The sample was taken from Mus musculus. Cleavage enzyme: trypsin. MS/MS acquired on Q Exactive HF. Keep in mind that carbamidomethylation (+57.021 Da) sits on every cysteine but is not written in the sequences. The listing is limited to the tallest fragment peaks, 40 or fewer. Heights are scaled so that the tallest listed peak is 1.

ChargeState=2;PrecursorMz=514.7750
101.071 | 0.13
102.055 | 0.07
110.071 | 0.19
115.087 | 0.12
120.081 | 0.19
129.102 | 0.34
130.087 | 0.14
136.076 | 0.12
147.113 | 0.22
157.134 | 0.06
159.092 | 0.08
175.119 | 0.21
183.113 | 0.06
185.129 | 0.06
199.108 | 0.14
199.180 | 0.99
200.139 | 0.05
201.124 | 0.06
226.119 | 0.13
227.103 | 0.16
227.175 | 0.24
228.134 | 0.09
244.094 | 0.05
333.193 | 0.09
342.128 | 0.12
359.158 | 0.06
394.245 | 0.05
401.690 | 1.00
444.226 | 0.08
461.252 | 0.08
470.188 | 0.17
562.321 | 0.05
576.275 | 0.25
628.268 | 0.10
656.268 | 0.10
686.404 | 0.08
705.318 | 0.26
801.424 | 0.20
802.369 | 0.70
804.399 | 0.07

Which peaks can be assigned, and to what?
y1+ +K 147.113, y2+ +W 333.193, y3+ +Q 461.252, y4+ +D 576.275, y5+ +E 705.318, y6+ +P 802.369, y6++ 401.690, b2+ +LL 227.175, y1-H2O+ 129.102, y1-NH3+ 130.087, y3-NH3+ 444.226, a2+ 199.180, PE-CO internal 199.108, PE internal 227.103, DQ internal 244.094, PED internal 342.128, PEDQ internal 470.188, PEDQW internal 656.268, Q immonium 101.071, E immonium 102.055, W immonium 159.092

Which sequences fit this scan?
LLPEDQWK
Chance of being right: 99%
Lower-ranked matches: none in contention